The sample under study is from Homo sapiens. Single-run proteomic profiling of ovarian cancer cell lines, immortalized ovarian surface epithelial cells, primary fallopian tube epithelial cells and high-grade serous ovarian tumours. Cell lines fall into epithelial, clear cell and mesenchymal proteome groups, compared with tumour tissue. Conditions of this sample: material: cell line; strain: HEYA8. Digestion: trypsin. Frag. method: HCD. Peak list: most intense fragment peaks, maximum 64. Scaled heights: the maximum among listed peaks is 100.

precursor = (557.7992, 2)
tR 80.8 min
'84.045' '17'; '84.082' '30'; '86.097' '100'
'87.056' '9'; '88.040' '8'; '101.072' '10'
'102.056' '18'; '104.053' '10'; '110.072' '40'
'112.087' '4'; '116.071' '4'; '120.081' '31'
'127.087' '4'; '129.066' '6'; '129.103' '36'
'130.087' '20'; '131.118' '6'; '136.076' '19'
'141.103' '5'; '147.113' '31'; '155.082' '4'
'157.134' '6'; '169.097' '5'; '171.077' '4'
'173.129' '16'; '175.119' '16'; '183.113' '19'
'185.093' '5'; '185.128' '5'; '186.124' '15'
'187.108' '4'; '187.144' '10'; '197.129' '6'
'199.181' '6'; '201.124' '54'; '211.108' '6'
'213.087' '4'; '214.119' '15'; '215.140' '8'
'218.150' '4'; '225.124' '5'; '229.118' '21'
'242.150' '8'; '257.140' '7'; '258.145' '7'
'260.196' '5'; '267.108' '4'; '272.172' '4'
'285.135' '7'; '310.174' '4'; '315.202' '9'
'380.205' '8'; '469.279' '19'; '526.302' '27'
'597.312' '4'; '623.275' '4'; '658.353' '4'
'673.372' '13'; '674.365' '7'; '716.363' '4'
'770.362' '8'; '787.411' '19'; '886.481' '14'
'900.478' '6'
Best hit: Q(+0.98)VVNFGPGPAK
Assignment confidence: 99%
Modified residues: deamidation on Q1
Elemental formula: C51H79N13O15
Backbone bonds with an ion: 8 of 10
Protein match: Phosphoserine aminotransferase (PSAT1, Q9Y617)
Location: 6-16
Organism: Homo sapiens
Neutral mass: 1113.584 Da
Order not shown by the fragments: Q1-V2, P7-G8
Peak labels: [(147.113, "y1"), (218.150, "y2"), (315.202, "y3"), (469.279, "y5"), (526.302, "y6"), (673.372, "y7"), (787.411, "y8"), (886.481, "y9"), (229.118, "b2"), (129.103, "y1-H2O"), (130.087, "y1-NH3"), (211.108, "b2-H2O"), (310.174, "b3-H2O"), (102.056, "a1"), (201.124, "a2"), (84.082, "K-NH3 immonium"), (87.056, "N immonium"), (120.081, "F immonium")]